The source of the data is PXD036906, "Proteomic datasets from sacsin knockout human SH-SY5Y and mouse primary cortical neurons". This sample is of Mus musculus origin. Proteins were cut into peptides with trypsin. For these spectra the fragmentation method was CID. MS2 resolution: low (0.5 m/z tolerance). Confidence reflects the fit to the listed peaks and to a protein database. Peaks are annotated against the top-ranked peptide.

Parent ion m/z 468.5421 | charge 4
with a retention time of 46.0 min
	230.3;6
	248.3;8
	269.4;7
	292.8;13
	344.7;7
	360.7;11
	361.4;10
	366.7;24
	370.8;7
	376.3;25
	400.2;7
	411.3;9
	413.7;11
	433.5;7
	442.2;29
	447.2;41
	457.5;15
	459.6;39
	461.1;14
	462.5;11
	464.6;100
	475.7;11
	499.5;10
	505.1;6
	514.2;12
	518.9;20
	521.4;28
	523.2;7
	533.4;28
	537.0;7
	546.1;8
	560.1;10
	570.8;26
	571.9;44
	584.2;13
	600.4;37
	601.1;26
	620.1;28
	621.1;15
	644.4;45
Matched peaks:
y1: 376.3
y2: 447.2
y3: 584.2
y3(2+): 292.8
b2(2+): 344.7
b4(2+): 457.5
b5(2+): 521.4
b6(2+): 570.8
b7(2+): 644.4
Rank 1: [TMT6plex]-TK[TMT6plex]PQQVFHAK[TMT6plex] (almost certain, 99%)
Calculated mass: 1870.1397 Da
Mass error: -0.2 ppm
Share of listed intensity explained: 27%
Bonds covered: 7 of 9
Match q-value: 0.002
Protein: Retinoic acid-induced protein 1 (Rai1, Q61818)
Protein positions: 1133-1142
Protein's organism: Mus musculus
Residues the ladder does not order: T1-K2, P3-Q4